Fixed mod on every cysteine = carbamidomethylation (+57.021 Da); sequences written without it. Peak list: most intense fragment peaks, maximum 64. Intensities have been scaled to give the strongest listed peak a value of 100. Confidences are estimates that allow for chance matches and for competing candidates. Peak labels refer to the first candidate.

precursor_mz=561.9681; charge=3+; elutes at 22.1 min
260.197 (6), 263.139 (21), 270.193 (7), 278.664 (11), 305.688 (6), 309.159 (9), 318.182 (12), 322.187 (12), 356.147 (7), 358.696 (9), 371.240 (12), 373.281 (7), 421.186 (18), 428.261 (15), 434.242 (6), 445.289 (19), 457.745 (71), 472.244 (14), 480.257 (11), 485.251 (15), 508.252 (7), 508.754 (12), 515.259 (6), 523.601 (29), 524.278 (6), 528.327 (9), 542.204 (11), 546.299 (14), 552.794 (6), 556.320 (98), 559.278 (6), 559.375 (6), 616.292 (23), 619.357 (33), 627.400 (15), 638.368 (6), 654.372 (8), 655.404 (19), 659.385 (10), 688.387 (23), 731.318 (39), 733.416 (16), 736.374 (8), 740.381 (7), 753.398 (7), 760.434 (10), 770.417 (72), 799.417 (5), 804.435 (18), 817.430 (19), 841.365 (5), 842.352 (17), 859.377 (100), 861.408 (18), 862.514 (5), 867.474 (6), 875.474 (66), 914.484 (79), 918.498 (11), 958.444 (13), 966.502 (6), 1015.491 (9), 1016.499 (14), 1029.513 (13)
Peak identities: y2 +LK at 260.20, y3 +L at 373.28, y6 +EAD at 688.39, y7 +E at 817.43, y8 +P at 914.48, y8^2 at 457.75, y9 +D at 1029.51, y9^2 at 515.26, b2 +RL at 270.19, b3 +T at 371.24, b4 +G at 428.26, b5 +Q at 556.32, b5^2 at 278.66, b7 +VD at 770.42, b8 +P at 867.47, b8^2 at 434.24, y7-18 at 799.42, b6-17 at 638.37, a5 at 528.33, internal-PEE at 356.15
Call: RLTGQVDPEEADLLK
Confidence: almost certain
Alternative assignments: none in contention
Intensity explained: 40% | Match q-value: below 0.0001 | Protein: DNA-binding protein AsgB (asgB, Q1D899) | Residues: 41-55 | Taxon: Myxococcus xanthus | Precursor neutral mass: 1682.882 Da
Looks chimeric with: YVQDMYFR (2+, m/z 561.26): b2 at 263.14, y2 at 322.19, y3 at 485.25, y4 at 616.29, y5 at 731.32, y6 at 859.38, y7 at 958.44

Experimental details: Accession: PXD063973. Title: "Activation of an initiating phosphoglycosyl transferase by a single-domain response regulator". The material is from Myxococcus xanthus DK 1622. Enzymatic digestion was performed using trypsin. Spectra from Orbitrap Exploris 480, fragmentation method HCD.